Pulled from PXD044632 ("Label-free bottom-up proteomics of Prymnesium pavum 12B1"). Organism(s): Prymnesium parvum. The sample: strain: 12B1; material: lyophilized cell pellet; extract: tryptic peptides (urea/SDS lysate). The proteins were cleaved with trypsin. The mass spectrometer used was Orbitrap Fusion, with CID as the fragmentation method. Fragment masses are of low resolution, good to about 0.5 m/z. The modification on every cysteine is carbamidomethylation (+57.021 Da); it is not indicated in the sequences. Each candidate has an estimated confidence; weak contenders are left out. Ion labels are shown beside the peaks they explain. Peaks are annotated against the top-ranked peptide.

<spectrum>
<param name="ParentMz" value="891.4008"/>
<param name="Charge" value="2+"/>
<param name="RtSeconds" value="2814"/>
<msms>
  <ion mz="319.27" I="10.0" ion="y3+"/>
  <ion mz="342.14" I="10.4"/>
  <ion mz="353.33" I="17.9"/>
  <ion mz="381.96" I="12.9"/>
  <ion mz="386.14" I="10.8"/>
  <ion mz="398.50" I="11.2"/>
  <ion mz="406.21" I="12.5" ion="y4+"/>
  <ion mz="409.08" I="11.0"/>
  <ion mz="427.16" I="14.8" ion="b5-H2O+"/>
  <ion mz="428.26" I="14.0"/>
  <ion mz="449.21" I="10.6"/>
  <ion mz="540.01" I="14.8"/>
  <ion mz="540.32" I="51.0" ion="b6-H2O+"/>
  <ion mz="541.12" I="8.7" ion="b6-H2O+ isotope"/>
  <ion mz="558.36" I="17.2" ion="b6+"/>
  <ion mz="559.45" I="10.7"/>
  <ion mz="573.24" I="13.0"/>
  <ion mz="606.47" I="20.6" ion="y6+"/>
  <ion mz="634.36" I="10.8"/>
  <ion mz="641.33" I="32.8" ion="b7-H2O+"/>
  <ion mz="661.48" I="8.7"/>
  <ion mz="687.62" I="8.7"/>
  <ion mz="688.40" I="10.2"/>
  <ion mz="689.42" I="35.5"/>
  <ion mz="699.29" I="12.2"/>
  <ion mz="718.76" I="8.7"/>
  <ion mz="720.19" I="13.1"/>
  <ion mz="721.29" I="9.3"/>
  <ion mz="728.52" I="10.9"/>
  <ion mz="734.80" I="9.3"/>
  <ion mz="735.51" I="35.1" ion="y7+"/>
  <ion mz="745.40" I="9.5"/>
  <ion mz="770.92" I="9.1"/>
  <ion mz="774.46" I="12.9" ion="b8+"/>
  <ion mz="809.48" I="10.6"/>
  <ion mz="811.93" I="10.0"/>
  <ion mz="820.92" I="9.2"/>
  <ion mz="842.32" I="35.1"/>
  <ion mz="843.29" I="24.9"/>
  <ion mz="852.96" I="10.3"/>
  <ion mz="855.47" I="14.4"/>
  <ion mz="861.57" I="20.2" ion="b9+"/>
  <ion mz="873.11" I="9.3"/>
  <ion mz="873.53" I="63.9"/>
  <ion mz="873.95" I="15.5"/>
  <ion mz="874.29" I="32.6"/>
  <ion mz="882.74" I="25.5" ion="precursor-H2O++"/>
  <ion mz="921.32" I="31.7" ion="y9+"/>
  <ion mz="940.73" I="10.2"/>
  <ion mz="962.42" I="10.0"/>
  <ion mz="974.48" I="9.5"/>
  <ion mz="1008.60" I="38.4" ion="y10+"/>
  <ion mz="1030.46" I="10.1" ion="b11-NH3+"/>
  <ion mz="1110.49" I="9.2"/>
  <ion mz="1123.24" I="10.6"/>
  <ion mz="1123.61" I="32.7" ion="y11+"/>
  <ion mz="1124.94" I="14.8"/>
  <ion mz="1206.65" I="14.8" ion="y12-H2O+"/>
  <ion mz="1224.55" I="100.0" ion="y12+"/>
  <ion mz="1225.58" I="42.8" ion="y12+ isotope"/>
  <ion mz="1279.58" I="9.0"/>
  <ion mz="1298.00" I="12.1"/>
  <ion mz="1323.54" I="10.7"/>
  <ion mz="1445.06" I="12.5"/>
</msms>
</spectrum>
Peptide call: EGGSNITDSSVEEASTAK, good, 90%
Chemical formula: C70H116N20O34; Monoisotopic mass: 1780.7963 Da; Share of listed intensity explained: 45%; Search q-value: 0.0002; Species: Prymnesium parvum; Precursor neutral mass: 1780.787 Da; Order not shown by the fragments: E1-I6, S10-V11, E13-A14, T16-K18